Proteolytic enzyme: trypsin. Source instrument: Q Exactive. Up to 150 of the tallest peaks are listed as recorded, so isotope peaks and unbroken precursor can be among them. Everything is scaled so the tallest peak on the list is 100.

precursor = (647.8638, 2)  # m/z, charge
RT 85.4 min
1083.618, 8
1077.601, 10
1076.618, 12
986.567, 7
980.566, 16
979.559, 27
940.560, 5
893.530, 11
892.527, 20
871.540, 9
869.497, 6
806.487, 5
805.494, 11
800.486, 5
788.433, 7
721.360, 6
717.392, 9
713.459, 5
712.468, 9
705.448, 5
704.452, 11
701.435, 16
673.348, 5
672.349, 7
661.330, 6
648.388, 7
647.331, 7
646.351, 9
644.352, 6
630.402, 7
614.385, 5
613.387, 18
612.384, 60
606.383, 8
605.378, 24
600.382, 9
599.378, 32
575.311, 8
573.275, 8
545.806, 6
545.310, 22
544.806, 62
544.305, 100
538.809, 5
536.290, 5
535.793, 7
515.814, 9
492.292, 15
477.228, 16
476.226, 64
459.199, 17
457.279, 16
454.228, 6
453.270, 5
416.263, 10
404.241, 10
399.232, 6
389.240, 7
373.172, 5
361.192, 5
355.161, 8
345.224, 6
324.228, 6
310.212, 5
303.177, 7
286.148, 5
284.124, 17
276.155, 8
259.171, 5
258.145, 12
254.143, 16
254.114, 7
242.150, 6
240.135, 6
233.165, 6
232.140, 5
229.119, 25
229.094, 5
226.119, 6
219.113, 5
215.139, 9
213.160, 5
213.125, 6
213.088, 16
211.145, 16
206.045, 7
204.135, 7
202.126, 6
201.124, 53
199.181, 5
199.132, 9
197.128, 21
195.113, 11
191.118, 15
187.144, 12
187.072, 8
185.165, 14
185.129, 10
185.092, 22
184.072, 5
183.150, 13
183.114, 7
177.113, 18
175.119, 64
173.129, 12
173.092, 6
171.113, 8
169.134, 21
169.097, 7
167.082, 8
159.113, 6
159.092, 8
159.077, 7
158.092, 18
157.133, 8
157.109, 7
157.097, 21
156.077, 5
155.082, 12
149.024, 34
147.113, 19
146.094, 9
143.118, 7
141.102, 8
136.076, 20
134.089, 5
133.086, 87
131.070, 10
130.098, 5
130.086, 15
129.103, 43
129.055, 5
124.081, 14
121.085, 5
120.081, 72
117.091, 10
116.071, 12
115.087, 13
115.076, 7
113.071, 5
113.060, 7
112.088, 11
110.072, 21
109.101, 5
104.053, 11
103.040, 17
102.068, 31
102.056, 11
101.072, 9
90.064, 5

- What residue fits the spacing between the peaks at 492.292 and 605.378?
  Observed difference: 113.086. Matching residue: leucine or isoleucine (L/I). Residue mass: 113.084.

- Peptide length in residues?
  12 residues long.

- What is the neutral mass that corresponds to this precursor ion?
  M = (m/z − 1.00728) × 2 = 1293.713 Da.

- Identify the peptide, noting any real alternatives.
  * FAPSSTVLFLGR (99%)

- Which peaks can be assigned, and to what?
  175.12: y1+, 232.14: y2+, 345.22: y3+, 492.29: y4+, 605.38: y5+, 704.45: y6+, 805.49: y7+, 892.53: y8+, 979.56: y9+, 1076.62: y10+, 538.81: y10++, 219.11: b2+, 157.11: y1-H2O+, 158.09: y1-NH3+, 191.12: a2+, 112.09: imm. R-NH3, 120.08: imm. F, 121.09: imm. F 13C, 606.38: y5+ 13C, 893.53: y8+ 13C, 980.57: y9+ 13C

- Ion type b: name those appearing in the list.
  b2.

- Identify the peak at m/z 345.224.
  You are looking at y3+ at m/z 345.224, which corresponds to the last 3 residues (LGR), charge 1+.

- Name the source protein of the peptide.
  Glutamine--fructose-6-phosphate aminotransferase [isomerizing] (glmS, O68956), residues 477 to 488.

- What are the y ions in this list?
  y1, y2, y3, y4, y5, y6, y7, y8, y9 and y10.